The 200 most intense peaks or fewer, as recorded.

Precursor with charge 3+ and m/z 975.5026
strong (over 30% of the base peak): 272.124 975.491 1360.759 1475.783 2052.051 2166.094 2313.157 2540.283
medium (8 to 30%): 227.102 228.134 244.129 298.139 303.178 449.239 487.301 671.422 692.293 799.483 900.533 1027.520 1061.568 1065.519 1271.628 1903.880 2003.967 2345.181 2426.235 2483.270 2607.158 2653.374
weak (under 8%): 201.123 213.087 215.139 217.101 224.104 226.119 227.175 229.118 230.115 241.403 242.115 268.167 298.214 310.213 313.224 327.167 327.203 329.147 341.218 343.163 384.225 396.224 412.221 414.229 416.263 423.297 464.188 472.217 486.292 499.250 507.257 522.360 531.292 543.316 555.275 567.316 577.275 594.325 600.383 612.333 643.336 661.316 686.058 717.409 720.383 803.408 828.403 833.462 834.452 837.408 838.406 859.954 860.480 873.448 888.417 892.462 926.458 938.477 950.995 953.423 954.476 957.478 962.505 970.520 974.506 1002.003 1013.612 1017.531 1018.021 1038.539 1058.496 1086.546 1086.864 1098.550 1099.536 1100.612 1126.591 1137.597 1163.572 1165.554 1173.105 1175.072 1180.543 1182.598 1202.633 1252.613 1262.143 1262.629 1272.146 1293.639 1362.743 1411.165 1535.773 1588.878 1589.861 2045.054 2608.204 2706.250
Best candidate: DGVLGGLFNPGDGHIDPYSLTQALAIGAR [0.99]
Chemical formula: C130H202N36O41 | Precursor error: +1.1 ppm | Share of listed intensity explained: 59% | Bonds covered: 19 of 28 | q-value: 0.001 | Protein match: Dimethylglycine dehydrogenase, mitochondrial (NEMVEDRAFT_v1g243380, A7S7H8) | Protein positions: 182-210 | Taxon: Nematostella vectensis | Stretches of unproven order: D1-V3, P10-G11, D12-H14, P17-S19, G27-R29
Matched peaks: 201.12 (int(SL)), 213.09 (int(DP)), 215.14 (int(LT)), 228.13 (int(LGG)), 229.12 (int(ID)), 230.12 (int(TQ)), 244.13 (a3), 272.12 (b3), 298.21 (int(LAI)), 303.18 (y3), 327.20 (int(GVLG)), 341.22 (int(LGGL)), 384.23 (int(QALA)), 416.26 (y4), 464.19 (int(PGDGH)), 487.30 (y5), 499.25 (b6), 577.28 (int(PGDGHI)), 594.33 (b7-H2O), 600.38 (y6), 612.33 (b7), 671.42 (y7), 799.48 (y8), 873.45 (b9), 900.53 (y9), 1013.61 (y10), 1017.53 (y20-H2O^2), 1027.52 (b11), 1262.14 (y25-NH3^2), 1360.76 (y13), 1475.78 (y14), 1588.88 (y15), 2052.05 (y20), 2166.09 (y21), 2313.16 (y22), 2426.24 (y23), 2483.27 (y24), 2540.28 (y25), 2653.37 (y26)

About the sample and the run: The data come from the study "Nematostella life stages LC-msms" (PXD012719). This sample is of Nematostella vectensis origin. Digestion: trypsin. Which instrument? Q Exactive. Fragment m/z values are singly charged equivalents where a charge could be assigned, and as recorded otherwise.